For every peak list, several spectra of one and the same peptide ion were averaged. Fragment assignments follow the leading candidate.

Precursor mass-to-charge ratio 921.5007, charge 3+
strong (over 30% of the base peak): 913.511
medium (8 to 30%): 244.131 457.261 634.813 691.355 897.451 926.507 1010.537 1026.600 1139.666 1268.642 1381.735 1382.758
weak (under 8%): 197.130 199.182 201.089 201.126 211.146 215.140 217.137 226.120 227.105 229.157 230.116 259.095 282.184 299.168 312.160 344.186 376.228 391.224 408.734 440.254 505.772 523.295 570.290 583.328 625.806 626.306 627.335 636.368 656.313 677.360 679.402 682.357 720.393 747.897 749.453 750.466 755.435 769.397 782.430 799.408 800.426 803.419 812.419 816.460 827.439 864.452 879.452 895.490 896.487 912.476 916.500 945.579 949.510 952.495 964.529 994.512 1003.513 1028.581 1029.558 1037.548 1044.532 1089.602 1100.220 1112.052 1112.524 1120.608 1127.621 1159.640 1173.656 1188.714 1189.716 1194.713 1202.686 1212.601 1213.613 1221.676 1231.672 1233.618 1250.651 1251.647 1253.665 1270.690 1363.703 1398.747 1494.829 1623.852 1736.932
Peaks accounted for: 376.228 y3; 523.295 y4; 679.402 y5; 816.460 y6; 408.734 y6^2; 913.511 y7; 457.261 y7^2; 1026.600 y8; 1139.666 y9; 656.313 b6; 769.397 b7; 897.451 b8; 1010.537 b9; 505.772 b9^2; 570.290 b10^2; 1268.642 b11; 634.813 b11^2; 1381.735 b12; 691.355 b12^2; 1494.829 b13; 747.897 b13^2; 1623.852 b14; 812.419 b14^2; 1736.932 b15; 1120.608 b19^2; 896.487 y7-NH3; 879.452 b8-H2O; 625.806 b11-H2O^2; 626.306 b11-NH3^2; 1363.703 b12-H2O; 682.357 b12-H2O^2; 803.419 b14-H2O^2; 916.500 b16-H2O^2; 197.130 int. TL-H2O; 211.146 int. LP; 215.140 int. TL; 259.095 int. EE; 391.224 int. PHR; 1382.758 b12+i
Best match: TTNTHTLQIEEILELLPHRFPFL [99%]
Chemical formula: C128H200N32O36; Theoretical neutral mass: 2761.4803 Da; Cleavages seen: 15 of 22; Order not fixed by the main ion series: T1-T6, P21-L23

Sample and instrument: Material from Escherichia coli was analysed. Fragmentation type: HCD.